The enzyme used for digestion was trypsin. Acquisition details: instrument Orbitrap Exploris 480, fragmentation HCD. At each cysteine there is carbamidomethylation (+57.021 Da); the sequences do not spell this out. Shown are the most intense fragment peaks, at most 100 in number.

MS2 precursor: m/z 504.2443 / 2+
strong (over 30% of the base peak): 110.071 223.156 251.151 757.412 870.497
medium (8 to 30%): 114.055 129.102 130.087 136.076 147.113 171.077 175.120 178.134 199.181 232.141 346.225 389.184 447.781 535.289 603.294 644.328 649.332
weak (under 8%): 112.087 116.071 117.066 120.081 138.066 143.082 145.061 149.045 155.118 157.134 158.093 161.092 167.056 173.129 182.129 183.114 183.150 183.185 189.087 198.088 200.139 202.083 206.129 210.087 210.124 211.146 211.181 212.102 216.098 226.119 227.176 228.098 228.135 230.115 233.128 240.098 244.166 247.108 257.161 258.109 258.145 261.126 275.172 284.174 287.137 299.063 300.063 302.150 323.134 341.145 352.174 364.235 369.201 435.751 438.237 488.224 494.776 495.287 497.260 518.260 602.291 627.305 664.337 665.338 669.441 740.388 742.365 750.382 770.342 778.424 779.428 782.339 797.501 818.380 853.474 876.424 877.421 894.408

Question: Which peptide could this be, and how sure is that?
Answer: (ac)-AGSTNPYQK
P(correct): 99%

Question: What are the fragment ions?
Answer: y4 (535.289) | y1 (147.113) | b1 (114.055) | y1-18 (129.102) | Y immonium (136.076) | b2 (171.077) | y1-17 (130.087) | y5 (649.332) | y2-17 (258.145) | y2-18 (257.161) | y2 (275.172) | y6 (750.382) | a3 (230.115) | b3-18 (240.098) | b3 (258.109) | a2 (143.082) | b4-18 (341.145) | y3 (438.237) | y4-17 (518.260) | y8-18 M+1 (877.421) | y8-18 (876.424)
Likely interfering peptide: HLLFQHGR (2+, m/z 504.28): y1 (175.120) | y2 (232.141) | b2 (251.151) | b3 (364.235) | y3 (369.201) | y4 (497.260) | y5 (644.328) | y6 (757.412) | y7 (870.497)